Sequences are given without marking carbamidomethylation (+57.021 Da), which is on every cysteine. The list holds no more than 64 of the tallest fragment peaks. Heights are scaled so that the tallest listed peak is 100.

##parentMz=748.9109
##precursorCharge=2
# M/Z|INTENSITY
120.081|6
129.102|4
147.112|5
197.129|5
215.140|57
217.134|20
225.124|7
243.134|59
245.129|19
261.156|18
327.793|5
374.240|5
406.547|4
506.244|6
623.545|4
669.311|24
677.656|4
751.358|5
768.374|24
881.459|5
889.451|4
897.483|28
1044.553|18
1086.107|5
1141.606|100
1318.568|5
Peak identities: y1 at 147.11, y2 at 261.16, y3 at 374.24, y7 at 897.48, y8 at 1044.55, y9 at 1141.61, b2 at 243.13, y1-H2O at 129.10, b2-H2O at 225.12, a2 at 215.14, int(PF-CO) at 217.13, int(PF) at 245.13, int(PFFNYV) at 768.37, imm. F at 120.08
Shortlist:
  ELLPFFNYVINK (confidence 0.99)
Chemical formula: C74H109N15O18 | Mass error: -0.2 ppm | Matched intensity: 83% | Precursor neutral mass: 1495.807 Da | Order taken from the database: E1-L2, F6-V9

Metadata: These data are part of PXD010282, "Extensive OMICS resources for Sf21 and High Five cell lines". Species listed for the study: Spodoptera frugiperda and Trichoplusia ni. Digestion was done with trypsin. Fragment peaks have been charge-reduced to 1+ wherever their charge could be determined.